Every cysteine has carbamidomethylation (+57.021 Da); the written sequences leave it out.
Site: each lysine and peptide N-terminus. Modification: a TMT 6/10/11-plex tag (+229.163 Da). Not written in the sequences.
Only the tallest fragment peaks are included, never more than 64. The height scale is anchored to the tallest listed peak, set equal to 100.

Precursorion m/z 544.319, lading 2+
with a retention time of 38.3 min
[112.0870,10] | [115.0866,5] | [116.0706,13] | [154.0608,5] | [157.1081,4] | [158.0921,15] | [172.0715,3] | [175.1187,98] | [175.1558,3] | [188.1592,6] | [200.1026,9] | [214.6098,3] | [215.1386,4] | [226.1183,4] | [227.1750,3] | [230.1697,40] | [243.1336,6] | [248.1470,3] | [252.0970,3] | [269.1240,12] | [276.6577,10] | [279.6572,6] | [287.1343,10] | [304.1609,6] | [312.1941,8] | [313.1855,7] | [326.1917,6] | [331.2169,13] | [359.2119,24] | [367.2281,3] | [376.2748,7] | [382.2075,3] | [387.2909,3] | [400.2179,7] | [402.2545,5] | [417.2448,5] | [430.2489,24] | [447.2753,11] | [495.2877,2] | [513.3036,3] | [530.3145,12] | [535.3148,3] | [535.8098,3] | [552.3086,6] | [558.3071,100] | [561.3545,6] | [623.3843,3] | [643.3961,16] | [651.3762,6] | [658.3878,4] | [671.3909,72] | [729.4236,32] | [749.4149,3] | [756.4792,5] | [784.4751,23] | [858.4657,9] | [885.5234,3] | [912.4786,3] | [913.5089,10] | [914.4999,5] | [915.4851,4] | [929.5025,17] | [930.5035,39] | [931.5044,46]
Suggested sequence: EAQLLER [high]
PTMs: only the fixed ones
Chemical formula: C44[13C]4H83N12[15N]O15
Explained intensity: 69%
Bond coverage: 6 of 6
Order not fixed by the main ion series: none
Fragment ions: immonium R-NH3 at 112.0870, y(1)-H2O at 157.1081, y(1)-NH3 at 158.0921, y(1) at 175.1187, AQ internal at 200.1026, LE-CO internal at 215.1386, LL internal at 227.1750, cleaved tag at 230.1697, LE internal at 243.1336, y(2)-NH3 at 287.1343, y(2) at 304.1609, AQL internal at 313.1855, a(1) at 331.2169, b(1) at 359.2119, y(3)-NH3 at 400.2179, a(2) at 402.2545, y(3) at 417.2448, b(2) at 430.2489, y(4)-NH3 at 513.3036, a(3) at 530.3145, parent-H2O(2+) at 535.3148, parent-NH3(2+) at 535.8098, b(3) at 558.3071, a(4) at 643.3961, y(5) at 658.3878, b(4) at 671.3909, y(6) at 729.4236, a(5) at 756.4792, b(5) at 784.4751, a(6) at 885.5234, b(6) at 913.5089

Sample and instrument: For digestion, trypsin was used.